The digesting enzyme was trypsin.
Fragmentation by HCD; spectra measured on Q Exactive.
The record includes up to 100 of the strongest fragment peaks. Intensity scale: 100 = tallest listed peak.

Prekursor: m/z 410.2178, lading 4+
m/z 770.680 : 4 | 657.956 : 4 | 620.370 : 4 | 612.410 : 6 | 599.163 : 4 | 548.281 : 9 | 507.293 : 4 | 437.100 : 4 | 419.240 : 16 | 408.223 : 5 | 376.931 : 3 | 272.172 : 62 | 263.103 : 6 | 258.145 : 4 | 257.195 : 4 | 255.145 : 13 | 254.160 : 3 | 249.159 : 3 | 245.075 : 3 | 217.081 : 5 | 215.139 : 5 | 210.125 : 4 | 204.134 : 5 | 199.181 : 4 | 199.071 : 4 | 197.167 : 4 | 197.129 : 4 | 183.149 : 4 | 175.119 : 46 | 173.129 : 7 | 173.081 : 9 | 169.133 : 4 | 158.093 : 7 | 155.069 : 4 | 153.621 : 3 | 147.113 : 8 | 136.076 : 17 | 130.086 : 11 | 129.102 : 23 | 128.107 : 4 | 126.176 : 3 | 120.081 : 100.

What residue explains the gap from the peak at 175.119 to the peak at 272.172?
For a gap of 97.053, the match is proline (P), with residue mass 97.053.

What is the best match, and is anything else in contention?
1. KKEIIFDTDEFPR - very strong

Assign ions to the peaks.
120.081 -> F immonium, 272.172 -> y2, 175.119 -> y1, 129.102 -> b2^2, 419.240 -> y3, 255.145 -> y2-NH3, 548.281 -> y4, 158.093 -> y1-NH3, 612.410 -> b5, 263.103 -> int(FD), 217.081 -> int(DT), 258.145 -> int(KE), 257.195 -> b2, 210.125 -> y3^2, 199.071 -> int(DT-H2O), 245.075 -> int(DE), 254.160 -> y2-H2O

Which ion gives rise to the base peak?
It is F immonium at m/z 120.081: the immonium ion of phenylalanine.

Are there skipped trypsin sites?
Cleavage was missed after K1 and K2, for a total of 2.